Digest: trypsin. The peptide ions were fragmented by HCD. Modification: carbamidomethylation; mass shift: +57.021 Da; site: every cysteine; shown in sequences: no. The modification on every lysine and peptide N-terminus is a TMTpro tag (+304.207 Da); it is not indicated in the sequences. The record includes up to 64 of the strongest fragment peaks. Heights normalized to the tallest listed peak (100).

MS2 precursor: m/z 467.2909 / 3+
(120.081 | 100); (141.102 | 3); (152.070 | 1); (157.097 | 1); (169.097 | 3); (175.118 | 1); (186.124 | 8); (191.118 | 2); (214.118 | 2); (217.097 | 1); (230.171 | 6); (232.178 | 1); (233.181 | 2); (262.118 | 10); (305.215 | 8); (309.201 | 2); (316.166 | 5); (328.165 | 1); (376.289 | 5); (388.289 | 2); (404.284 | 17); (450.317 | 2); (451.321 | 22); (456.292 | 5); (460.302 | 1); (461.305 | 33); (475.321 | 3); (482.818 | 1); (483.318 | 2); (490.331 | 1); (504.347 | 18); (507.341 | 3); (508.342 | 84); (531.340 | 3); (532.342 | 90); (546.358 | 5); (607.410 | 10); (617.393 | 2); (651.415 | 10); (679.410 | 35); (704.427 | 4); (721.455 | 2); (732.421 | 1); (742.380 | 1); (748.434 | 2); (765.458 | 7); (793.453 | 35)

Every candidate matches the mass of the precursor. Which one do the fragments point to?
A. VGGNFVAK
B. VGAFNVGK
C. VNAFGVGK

Candidate B. Series b and y, matched ions: 3 for A, 9 for B and 5 for C.

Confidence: high, 99%
Matched peaks: 120.081 is imm F, 157.097 is int VG, 186.124 is int NV-CO, 214.118 is int NV, 262.118 is int FN, 305.215 is cleaved tag, 376.289 is a(1), 404.284 is b(1), 451.321 is y(1), 461.305 is b(2), 490.331 is y(2)-H2O, 504.347 is a(3), 508.342 is y(2), 532.342 is b(3), 607.410 is y(3), 651.415 is a(4), 679.410 is b(4), 704.427 is y(4)-NH3, 721.455 is y(4), 765.458 is a(5), 793.453 is b(5)